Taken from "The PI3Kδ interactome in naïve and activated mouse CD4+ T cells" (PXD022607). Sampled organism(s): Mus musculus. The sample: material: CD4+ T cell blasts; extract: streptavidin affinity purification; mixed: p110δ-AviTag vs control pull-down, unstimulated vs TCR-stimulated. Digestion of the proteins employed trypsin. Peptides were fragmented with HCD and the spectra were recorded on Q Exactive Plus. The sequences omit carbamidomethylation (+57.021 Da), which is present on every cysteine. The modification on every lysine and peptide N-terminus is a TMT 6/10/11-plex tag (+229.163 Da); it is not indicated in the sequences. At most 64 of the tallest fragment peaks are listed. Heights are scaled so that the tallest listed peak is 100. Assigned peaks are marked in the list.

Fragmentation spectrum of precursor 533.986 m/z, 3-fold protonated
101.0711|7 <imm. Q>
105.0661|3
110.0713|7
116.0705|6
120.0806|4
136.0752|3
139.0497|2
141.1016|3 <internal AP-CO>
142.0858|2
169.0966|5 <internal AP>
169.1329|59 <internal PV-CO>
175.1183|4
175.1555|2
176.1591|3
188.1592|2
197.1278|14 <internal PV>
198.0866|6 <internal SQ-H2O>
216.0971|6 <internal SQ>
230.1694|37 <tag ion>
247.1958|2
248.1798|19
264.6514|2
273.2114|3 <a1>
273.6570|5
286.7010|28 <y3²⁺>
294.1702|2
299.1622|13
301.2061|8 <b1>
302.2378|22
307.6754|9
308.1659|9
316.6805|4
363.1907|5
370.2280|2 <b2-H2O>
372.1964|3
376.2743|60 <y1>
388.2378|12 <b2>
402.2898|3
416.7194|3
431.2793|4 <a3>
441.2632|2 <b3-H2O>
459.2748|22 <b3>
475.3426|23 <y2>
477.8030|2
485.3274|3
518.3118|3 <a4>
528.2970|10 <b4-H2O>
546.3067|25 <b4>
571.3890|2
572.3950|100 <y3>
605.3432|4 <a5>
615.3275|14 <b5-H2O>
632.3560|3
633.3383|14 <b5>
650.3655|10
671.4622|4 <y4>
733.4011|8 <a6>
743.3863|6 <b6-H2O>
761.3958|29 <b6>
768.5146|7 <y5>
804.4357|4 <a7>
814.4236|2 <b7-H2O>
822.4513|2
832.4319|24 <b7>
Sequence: ASASSQAPVPVK (prob. 0.99)
Molecular formula: C65[13C]8H124N16[15N]2O21; Monoisotopic mass: 1598.9398 Da; Matched intensity: 78%; Cleavages seen: 11 of 11; Species: Mus musculus; Measured neutral mass: 1598.936 Da; Stretches of unproven order: none